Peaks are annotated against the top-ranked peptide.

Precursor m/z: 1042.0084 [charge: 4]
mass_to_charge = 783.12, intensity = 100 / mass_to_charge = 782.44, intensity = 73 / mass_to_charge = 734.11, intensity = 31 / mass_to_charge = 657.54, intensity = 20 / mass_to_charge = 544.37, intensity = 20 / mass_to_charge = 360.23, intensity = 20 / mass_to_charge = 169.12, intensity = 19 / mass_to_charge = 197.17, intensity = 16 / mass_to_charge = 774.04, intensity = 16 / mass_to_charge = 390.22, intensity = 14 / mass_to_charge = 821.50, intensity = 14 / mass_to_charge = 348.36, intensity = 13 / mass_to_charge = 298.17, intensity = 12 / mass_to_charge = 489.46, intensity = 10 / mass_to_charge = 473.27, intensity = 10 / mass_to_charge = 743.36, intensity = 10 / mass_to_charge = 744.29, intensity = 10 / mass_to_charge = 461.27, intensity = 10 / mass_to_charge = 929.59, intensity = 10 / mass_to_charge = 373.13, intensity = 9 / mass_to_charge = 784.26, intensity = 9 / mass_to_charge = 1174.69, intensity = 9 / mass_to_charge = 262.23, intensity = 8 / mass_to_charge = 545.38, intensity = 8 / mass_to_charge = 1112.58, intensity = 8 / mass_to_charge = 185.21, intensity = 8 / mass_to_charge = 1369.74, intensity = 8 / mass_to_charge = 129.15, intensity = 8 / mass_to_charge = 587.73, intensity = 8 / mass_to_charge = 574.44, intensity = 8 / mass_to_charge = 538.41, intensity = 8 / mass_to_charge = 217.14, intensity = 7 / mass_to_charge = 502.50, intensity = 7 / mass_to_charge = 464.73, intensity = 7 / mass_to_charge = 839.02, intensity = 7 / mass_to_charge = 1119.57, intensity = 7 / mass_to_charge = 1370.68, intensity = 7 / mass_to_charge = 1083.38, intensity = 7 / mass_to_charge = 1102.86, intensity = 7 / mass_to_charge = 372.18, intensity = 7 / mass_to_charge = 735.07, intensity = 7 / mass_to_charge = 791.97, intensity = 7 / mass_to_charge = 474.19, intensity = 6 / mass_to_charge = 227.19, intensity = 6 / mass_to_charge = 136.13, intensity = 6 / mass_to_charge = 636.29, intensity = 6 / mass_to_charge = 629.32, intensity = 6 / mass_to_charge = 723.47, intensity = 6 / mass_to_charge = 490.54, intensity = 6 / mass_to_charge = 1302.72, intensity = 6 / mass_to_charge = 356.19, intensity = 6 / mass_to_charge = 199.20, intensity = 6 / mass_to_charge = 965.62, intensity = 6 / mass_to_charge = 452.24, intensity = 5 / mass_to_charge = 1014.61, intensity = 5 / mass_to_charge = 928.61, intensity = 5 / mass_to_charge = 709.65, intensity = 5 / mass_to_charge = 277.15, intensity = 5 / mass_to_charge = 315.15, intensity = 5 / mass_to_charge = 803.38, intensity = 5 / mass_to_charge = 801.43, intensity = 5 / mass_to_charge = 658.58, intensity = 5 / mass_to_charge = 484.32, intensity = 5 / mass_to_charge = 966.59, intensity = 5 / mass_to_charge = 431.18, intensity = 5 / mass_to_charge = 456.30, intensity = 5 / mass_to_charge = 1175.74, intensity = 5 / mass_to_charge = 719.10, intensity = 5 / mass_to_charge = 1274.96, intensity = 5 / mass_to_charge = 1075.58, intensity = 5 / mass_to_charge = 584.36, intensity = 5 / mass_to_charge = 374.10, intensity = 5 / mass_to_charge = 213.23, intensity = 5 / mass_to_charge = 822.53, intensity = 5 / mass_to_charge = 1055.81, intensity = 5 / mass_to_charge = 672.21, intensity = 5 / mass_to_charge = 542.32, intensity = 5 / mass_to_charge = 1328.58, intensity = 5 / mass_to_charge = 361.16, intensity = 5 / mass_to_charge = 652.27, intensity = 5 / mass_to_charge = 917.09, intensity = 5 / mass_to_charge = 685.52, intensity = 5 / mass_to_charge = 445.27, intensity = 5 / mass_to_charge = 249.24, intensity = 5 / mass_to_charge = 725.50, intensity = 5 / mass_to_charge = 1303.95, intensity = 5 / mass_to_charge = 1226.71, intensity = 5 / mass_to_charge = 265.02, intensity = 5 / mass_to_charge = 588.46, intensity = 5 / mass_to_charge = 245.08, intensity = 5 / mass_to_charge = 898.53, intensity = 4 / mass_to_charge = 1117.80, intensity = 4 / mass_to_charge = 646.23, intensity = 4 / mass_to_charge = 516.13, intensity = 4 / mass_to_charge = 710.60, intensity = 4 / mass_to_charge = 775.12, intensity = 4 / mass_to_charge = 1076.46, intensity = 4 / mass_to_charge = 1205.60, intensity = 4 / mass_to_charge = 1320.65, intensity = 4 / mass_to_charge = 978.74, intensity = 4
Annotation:
262.23,y2 +DK
390.22,y3 +Q
489.46,y4 +V
821.50,y7 +GQF
1112.58,y10 +GPH
1369.74,y13 +GAE
734.11,y14(2+) +P
782.44,y15(2+) +P
217.14,b2 +TD
803.38,b8
1119.57,b11 +TKS
129.15,y1-H2O
136.13,Imm-Y
822.53,y7 M+1
1370.68,y13 M+1
First choice: TDMTGPEATKSPEEGAETPVYLALLPPGAEGPHGQFVQDK, probability 0.99
Modifications: none; Formula: C183H282N46O63S; Share of listed intensity explained: 24%; Backbone bonds with an ion: 11 of 39; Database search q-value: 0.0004; Species: Rattus norvegicus; Measured neutral mass: 4164.004 Da

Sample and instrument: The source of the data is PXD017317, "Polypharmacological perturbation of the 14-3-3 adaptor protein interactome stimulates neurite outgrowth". This one is from Rattus norvegicus. The sample: material: cortical neuron lysate; time: 7 days in vitro; extract: GST-14-3-3 epsilon pull-down. Protein cleavage by trypsin. The mass spectrometer was Orbitrap Fusion. Fragment m/z values are accurate only to about 0.5.